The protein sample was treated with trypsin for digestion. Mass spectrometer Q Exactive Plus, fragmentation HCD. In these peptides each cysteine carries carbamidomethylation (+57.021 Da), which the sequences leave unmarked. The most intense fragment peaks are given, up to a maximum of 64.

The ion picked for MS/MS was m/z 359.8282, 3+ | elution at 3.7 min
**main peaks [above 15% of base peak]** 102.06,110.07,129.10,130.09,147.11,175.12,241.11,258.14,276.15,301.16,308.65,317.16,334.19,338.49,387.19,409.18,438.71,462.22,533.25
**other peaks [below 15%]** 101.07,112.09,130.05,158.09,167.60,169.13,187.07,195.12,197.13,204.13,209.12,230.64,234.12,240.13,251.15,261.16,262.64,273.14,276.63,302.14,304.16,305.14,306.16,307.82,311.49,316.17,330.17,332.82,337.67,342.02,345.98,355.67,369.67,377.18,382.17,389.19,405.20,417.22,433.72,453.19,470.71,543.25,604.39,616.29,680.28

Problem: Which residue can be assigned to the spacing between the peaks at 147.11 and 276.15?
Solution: The observed gap, 129.04, agrees with the residue mass of glutamate (E), 129.04.

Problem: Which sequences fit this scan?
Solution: M(+15.99)LHM(+15.99)AGEEK
P(correct): 99%

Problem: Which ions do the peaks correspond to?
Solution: 102.06 is imm. E | 110.07 is imm. H | 129.10 is y1-H2O+ | 130.09 is y1-NH3+ | 147.11 is y1+ | 197.13 is b2-CH4SO+ | 258.14 is y2-H2O+ | 276.15 is y2+ | 334.19 is b3-CH4SO+ | 338.49 is p-CH4SO+++ | 377.18 is y7-CH4SO++ | 387.19 is y3-H2O+ | 405.20 is y3+ | 409.18 is y7++ | 462.22 is y4+ | 533.25 is y5+ | 616.29 is y6-CH4SO+ | 680.28 is y6+

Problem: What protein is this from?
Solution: UDP-glucose 4,6-dehydratase (AXG93_4666s1170, A0A176W4M3), residues 344 to 352.